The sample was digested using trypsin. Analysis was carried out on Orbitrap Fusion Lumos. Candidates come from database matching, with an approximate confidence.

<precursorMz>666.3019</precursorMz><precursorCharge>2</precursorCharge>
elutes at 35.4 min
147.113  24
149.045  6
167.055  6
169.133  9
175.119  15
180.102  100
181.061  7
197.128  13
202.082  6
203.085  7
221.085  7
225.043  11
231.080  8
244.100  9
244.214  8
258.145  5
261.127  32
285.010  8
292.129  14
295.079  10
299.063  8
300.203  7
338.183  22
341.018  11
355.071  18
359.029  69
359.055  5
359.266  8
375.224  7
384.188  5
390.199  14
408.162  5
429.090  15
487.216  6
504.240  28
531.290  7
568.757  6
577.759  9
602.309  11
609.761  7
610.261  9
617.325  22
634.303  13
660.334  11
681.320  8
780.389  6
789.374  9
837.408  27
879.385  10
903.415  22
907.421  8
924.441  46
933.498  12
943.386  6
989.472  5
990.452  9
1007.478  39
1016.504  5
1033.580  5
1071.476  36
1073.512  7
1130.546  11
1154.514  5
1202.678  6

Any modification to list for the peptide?
Modified: yes (oxidation on M2 and oxidation on M3).

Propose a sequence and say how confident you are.
IM(ox)M(ox)SGYLNNEK
Posterior probability: 0.99
Runners-up: none found

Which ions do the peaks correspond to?
924.441 -> y8+ | 1007.478 -> y9-CH4SO+ | 1071.476 -> y9+ | 261.127 -> b2+ | 504.240 -> y4+ | 837.408 -> y7+ | 147.113 -> y1+ | 617.325 -> y5+ | 390.199 -> y3+ | 197.128 -> b2-CH4SO+ | 634.303 -> parent-CH4SO++ | 577.759 -> y10-CH4SO++ | 610.261 -> y10++ iso1 | 907.421 -> y8-NH3+ | 609.761 -> y10++ | 487.216 -> y4-NH3+ | 780.389 -> y6+ | 1154.514 -> y10-CH4SO+ | 408.162 -> b3+ | 258.145 -> y2-H2O+